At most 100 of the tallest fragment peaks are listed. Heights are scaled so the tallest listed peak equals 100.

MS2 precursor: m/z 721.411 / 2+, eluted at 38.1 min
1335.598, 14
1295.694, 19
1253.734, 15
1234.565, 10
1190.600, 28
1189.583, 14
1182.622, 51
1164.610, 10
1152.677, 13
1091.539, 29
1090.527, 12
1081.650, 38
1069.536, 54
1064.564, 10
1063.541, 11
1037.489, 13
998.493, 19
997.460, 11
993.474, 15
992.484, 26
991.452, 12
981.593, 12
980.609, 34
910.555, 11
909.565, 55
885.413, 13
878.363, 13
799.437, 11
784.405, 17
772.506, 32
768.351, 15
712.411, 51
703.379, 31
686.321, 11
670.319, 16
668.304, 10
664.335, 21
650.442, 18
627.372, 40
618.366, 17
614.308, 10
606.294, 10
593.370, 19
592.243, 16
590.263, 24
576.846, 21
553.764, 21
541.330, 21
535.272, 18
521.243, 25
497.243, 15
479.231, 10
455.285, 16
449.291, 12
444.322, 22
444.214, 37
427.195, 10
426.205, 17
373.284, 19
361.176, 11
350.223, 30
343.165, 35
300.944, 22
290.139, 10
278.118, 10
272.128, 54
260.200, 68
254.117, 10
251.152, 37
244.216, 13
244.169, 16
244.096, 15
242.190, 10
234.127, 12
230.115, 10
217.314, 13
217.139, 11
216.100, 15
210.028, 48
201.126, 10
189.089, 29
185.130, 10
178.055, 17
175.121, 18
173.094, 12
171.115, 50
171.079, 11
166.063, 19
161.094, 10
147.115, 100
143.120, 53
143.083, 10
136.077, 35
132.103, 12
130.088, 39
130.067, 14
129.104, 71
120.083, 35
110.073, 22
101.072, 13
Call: STTATAHTNIALIK (confident)
Mods: none
Formula: C62H108N18O21
Calculated mass: 1440.7936 Da
Bonds covered: 11 of 13
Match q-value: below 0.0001
Species: Leuconostoc gelidum
Identified fragments: 147.115 is y1 | 129.104 is y1-H2O | 260.200 is y2 | 909.565 is y8 | 1069.536 is b11 | 272.128 is b3-H2O | 712.411 is precursor-H2O++ | 1182.622 is b12 | 627.372 is y12++ | 130.088 is y1-NH3 | 1081.650 is y10 | 444.214 is b5-H2O | 343.165 is b4-H2O | 980.609 is y9 | 772.506 is y7 | 189.089 is b2 | 110.073 is imm H | 444.322 is y4 | 541.330 is y10++ | 576.846 is y11++ | 373.284 is y3 | 998.493 is b10 | 1295.694 is b13 | 535.272 is b11++ | 618.366 is y12-H2O++ | 670.319 is b7 | 455.285 is y8++ | 1253.734 is y12 | 216.100 is int TN | 1152.677 is y11 | 885.413 is b9 | 173.094 is int TA | 361.176 is b4 | 171.079 is b2-H2O | 185.130 is int IA | 290.139 is b3 | 161.094 is a2 | 1164.610 is b12-H2O | 242.190 is y2-H2O

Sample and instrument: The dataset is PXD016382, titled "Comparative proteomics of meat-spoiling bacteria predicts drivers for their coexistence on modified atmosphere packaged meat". Sample details: material: bacterial cells; medium: meat simulation medium; time: exponential growth phase. Proteolytic enzyme: trypsin. Fragmentation: HCD; instrument: Q Exactive HF-X.